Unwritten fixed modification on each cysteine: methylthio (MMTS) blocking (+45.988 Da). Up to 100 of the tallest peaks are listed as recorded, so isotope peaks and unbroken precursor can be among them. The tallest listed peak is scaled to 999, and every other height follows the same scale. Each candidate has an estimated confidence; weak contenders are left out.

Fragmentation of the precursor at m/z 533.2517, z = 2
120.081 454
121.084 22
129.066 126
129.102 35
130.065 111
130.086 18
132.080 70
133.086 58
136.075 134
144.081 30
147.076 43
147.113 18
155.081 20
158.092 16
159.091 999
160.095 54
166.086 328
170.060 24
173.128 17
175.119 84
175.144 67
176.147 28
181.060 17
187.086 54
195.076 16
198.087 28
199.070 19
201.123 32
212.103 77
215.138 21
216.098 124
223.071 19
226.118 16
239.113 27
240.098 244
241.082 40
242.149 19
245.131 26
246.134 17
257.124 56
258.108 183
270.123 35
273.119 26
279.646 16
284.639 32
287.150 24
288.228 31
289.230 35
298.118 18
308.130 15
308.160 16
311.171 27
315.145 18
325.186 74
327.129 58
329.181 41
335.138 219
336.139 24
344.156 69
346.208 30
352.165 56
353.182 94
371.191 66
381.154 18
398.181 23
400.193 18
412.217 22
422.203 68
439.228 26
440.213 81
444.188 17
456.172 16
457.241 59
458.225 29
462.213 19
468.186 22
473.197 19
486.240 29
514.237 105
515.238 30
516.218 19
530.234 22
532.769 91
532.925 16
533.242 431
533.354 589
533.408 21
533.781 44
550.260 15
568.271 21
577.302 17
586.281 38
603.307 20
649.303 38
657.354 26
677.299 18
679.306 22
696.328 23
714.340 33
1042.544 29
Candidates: {"EQLSQQWF": 0.99}
Mods: none
Elemental formula: C49H68N12O15
Precursor mass error: -3.6 ppm
Protein's organism: Marchantia polymorpha
Observed mass: 1064.489 Da
Order not fixed by the main ion series: E1-Q2
Explained peaks: 120.081 Imm-F, 121.084 Imm-F iso1, 159.091 Imm-W, 160.095 Imm-W iso1, 166.086 y1, 173.128 internal-LS-CO, 198.087 internal-SQ-H2O, 201.123 internal-LS, 216.098 internal-SQ, 240.098 b2-H2O, 241.082 b2-NH3, 242.149 internal-QL, 257.124 internal-QQ, 258.108 b2, 287.150 internal-QW-CO, 311.171 internal-QLS-H2O, 315.145 internal-QW, 329.181 internal-QLS, 344.156 internal-SQQ, 352.165 y2, 353.182 b3-H2O, 371.191 b3, 440.213 b4-H2O, 457.241 internal-QLSQ, 458.225 b4, 462.213 y3-H2O, 530.234 internal-SQQW, 568.271 b5-H2O, 586.281 b5, 677.299 y5-H2O, 696.328 b6-H2O, 714.340 b6

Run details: The sample material stems from Marchantia polymorpha. Proteolytic enzyme: trypsin. Mass spectrometer: Orbitrap Exploris 480. Fragmentation method: HCD.